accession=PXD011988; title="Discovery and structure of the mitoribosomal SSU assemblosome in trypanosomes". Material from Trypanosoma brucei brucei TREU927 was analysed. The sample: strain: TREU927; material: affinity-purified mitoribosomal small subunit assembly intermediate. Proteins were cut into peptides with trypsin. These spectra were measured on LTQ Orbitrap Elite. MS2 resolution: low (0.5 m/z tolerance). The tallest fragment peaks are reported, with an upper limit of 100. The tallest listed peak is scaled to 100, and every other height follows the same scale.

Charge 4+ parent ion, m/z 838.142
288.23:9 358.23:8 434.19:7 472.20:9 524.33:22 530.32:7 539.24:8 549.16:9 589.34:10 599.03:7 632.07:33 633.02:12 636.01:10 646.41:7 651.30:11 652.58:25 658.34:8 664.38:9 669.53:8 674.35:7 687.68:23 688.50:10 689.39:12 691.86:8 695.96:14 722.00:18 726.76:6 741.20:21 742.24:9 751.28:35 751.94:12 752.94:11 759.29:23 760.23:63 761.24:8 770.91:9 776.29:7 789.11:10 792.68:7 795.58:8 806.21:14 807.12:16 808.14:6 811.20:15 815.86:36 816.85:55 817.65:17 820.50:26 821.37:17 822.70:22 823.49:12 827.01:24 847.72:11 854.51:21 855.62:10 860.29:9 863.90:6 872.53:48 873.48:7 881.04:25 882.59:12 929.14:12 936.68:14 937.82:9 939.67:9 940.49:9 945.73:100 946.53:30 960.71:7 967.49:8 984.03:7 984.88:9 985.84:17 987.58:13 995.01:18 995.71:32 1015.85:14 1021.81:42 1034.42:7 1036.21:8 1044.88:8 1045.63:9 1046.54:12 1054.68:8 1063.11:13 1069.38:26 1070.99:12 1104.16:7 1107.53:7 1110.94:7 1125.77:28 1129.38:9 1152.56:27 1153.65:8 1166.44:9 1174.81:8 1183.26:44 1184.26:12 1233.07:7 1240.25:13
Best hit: TWEEAAAILDC(cam)TVEELQQC(cam)NGHAALTYQK
Confidence: confident
Calculated mass: 3348.5391 Da
Matched intensity: 37%
From protein: LysM domain-containing protein (Tb05.45E22.300, Q57Z45)
Location: 554-582
Neutral mass: 3348.539 Da
Assignments: 539.24 y4 | 652.58 y5 | 632.07 y11^2 | 760.23 y13^2 | 816.85 y14^2 | 881.04 y15^2 | 945.73 y16^2 | 995.01 y17^2 | 1045.63 y18^2 | 1125.77 y19^2 | 1183.26 y20^2 | 1021.81 y27^3 | 288.23 b2 | 759.29 b7 | 872.53 b8 | 795.58 b14^2 | 860.29 b15^2 | 854.51 b8-H2O | 967.49 b9-H2O | 855.62 b8-H2O 13C | 873.48 b8 13C